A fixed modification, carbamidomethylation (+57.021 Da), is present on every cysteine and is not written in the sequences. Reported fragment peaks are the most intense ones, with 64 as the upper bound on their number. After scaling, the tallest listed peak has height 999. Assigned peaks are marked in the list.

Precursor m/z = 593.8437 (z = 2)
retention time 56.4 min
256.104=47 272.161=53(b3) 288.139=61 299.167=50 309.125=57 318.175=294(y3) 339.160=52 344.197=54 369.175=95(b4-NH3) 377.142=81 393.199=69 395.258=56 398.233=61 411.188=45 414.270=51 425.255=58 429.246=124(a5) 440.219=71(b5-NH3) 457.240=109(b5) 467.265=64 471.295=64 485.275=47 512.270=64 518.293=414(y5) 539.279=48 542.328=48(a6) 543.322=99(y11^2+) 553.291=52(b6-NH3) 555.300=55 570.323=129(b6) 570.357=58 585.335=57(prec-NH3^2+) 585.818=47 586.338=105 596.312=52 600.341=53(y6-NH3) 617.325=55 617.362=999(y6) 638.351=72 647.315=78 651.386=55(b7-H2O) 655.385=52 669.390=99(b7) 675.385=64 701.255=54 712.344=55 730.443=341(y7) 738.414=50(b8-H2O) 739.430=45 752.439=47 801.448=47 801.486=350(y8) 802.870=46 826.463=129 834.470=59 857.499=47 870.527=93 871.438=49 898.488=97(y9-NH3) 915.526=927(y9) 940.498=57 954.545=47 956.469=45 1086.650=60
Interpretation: TGINAIVSIGNK
Probability correct: 0.99
Alternative assignments: none found
Molecular formula: C51H91N15O17
Calculated monoisotopic mass: 1185.6717 Da
Share of listed intensity explained: 64%
Bond coverage: 7 of 11
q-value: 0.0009
Observed mass: 1185.673 Da
Termini: one end was not made by the enzyme
Order taken from the database: G2-I3, S8-I9, G10-K12

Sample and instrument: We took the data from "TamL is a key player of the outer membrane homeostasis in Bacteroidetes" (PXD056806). Species sampled: Flavobacterium johnsoniae. Recorded for this sample: medium: CYE medium. The peptides come from proteins digested with trypsin. The peptides were measured on timsTOF Pro.